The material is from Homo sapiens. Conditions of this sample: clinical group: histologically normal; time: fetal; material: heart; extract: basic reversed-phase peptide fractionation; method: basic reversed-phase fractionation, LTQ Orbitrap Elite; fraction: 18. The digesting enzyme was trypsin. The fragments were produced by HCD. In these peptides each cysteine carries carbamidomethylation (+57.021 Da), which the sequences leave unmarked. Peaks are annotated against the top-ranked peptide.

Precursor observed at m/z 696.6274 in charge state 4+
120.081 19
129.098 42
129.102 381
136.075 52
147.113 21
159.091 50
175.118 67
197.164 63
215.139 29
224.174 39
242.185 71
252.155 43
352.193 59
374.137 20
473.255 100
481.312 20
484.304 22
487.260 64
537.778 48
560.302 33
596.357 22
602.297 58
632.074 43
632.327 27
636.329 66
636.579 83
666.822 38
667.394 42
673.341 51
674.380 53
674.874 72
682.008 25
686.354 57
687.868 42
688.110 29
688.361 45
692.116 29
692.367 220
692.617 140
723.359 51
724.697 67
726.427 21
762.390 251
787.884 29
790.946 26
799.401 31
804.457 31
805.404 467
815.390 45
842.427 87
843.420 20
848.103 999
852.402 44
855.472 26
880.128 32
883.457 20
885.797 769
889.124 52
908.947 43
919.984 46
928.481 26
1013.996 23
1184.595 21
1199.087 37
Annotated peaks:
175.12 → y1 +R
252.16 → y4²⁺ +RTA
352.19 → y6²⁺ +AE
473.26 → y8²⁺ +LE
537.78 → y9²⁺ +E
602.30 → y10²⁺ +E
666.82 → y11²⁺ +E
723.36 → y12²⁺ +L
787.88 → y13²⁺ +E
852.40 → y14²⁺ +E
908.95 → y15²⁺ +I
682.01 → y17³⁺ +AR
724.70 → y18³⁺ +Q
762.39 → y19³⁺ +L
805.40 → y20³⁺ +E
848.10 → y21³⁺ +K
636.33 → y21⁴⁺
885.80 → y22³⁺ +L
242.19 → b2 +KL
484.30 → b8²⁺
726.43 → b12²⁺
790.95 → b13²⁺ +E
855.47 → b14²⁺ +E
919.98 → b15²⁺ +E
686.35 → y6-NH3
815.39 → y7-NH3
928.48 → y8-NH3
1014.00 → y17-NH3²⁺
1199.09 → y20-NH3²⁺
224.17 → b2-H2O
481.31 → b4-H2O
596.36 → b10-H2O²⁺
692.12 → precursor-H2O⁴⁺
692.37 → precursor-NH3⁴⁺
636.58 → y21⁴⁺ 13C
692.62 → precursor-NH3⁴⁺ 13C
Interpretation: KLKELQARIEELEEELEAERTAR, probability 99%
Modified residues: none; Formula: C118H203N35O42; Theoretical neutral mass: 2782.4825 Da; Precursor mass error: -0.7 ppm; Matched intensity: 74%; Bonds covered: 17 of 22; Observed mass: 2782.480 Da; Order taken from the database: A7-R8, L16-E17, A18-E19, R20-A22